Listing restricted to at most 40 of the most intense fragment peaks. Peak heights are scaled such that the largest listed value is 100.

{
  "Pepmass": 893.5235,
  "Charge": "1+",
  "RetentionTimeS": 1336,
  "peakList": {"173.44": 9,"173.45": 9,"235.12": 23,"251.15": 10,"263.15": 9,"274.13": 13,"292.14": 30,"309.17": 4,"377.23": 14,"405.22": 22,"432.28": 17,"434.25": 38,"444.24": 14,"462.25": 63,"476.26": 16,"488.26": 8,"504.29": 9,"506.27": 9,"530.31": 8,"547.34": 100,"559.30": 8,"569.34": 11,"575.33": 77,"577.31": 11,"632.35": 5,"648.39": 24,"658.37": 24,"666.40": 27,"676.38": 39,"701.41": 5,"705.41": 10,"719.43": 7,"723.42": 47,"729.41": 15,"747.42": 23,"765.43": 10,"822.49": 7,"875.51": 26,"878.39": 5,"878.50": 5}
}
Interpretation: AVGPHLTAK
Certainty: near certain, 99%
Modified residues: none | Molecular formula: C40H68N12O11 | Theoretical neutral mass: 892.5131 Da | Precursor mass error: +3.6 ppm | Intensity explained: 81% | Organism: Homo sapiens | Measured neutral mass: 892.516 Da
What each peak is:
internal PH: 235.12
internal HL: 251.15
internal GPH: 292.14
internal GPHL: 405.22
y4: 432.28
a5: 434.25
b5-H2O: 444.24
b5: 462.25
a6: 547.34
y5: 569.34
b6: 575.33
y6-H2O: 648.39
b7-H2O: 658.37
y6: 666.40
b7: 676.38
y7-H2O: 705.41
a8: 719.43
y7: 723.42
b8-H2O: 729.41
b8: 747.42
y8: 822.49
p-H2O: 875.51

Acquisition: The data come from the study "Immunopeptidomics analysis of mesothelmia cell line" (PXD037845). Species: Homo sapiens. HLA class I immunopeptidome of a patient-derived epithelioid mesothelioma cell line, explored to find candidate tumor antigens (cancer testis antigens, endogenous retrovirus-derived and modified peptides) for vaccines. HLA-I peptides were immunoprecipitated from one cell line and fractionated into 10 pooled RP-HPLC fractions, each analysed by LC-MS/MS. Note that the peptides were measured with no protease digestion. Instrument of acquisition: Orbitrap Fusion.